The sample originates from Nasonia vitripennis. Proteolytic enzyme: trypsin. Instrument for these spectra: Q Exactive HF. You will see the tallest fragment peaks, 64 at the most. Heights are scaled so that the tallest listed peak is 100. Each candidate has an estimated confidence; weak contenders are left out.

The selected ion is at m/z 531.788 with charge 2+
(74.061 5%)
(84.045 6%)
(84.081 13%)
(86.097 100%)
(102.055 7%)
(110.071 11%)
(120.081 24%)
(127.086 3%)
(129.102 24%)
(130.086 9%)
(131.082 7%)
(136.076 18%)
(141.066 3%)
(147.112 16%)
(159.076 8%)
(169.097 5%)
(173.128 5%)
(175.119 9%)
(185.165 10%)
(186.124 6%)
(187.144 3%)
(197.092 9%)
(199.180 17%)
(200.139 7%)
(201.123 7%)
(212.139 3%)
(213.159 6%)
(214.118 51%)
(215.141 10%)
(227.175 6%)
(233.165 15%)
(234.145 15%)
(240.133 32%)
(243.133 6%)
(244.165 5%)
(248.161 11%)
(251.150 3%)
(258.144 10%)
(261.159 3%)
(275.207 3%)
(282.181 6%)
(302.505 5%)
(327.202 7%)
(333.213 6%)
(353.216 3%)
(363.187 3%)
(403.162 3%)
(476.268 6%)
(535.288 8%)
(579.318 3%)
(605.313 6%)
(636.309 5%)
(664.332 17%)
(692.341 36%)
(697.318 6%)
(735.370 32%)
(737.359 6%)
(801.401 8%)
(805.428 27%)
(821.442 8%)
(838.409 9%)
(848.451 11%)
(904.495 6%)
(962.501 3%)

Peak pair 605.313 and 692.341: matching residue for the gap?
The gap is 87.028, which matches serine (S), residue mass 87.032.

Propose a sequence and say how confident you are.
GTVLSELDTK
Confidence in the match: 99%

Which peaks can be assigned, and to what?
  86.10 Imm-L/I
  692.34 y6
  240.13 b3-H2O
  805.43 y7
  129.10 y1-H2O
  147.11 y1
  84.08 Imm-K-NH3
  248.16 y2
  258.14 b3
  130.09 y1-NH3
  159.08 b2
  131.08 a2
  102.06 Imm-E
  84.05 Imm-E-H2O
  904.50 y8
  605.31 y5
  476.27 y4
  74.06 Imm-T
  353.22 b4-H2O
  141.07 b2-H2O
  363.19 y3